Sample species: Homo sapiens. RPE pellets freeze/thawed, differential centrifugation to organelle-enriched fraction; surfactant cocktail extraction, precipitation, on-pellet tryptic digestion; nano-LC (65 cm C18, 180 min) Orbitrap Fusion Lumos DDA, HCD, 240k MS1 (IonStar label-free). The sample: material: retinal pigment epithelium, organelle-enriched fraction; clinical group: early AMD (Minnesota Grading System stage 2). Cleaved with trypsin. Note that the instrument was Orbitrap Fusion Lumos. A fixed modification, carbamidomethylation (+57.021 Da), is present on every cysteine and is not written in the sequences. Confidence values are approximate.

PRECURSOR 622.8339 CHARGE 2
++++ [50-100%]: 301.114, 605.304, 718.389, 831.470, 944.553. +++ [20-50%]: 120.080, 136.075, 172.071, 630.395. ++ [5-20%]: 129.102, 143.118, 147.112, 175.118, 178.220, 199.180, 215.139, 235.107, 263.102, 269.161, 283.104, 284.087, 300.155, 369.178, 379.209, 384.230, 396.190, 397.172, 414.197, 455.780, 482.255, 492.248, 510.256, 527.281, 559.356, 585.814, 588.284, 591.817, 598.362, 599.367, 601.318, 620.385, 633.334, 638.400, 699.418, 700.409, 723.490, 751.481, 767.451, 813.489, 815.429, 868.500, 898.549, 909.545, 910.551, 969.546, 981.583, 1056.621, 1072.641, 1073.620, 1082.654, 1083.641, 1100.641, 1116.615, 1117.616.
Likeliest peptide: NGELLLPEGFR
P(correct): 0.99
Bond coverage: 7 of 10; Protein match: BTB/POZ domain-containing protein KCTD4 (KCTD4, Q8WVF5); Taxon: Homo sapiens; Neutral mass: 1243.653 Da; Residues whose order the peaks leave open: N1-G2, P7-E8, G9-F10
Matched peaks: 120.080 is immonium F | 172.071 is b2 | 175.118 is y1 | 283.104 is b3-H2O | 284.087 is b3-NH3 | 300.155 is int(GEL) | 301.114 is b3 | 379.209 is y3 | 396.190 is b4-H2O | 397.172 is b4-NH3 | 414.197 is b4 | 510.256 is b5-NH3 | 527.281 is b5 | 605.304 is y5 | 718.389 is y6 | 831.470 is y7 | 944.553 is y8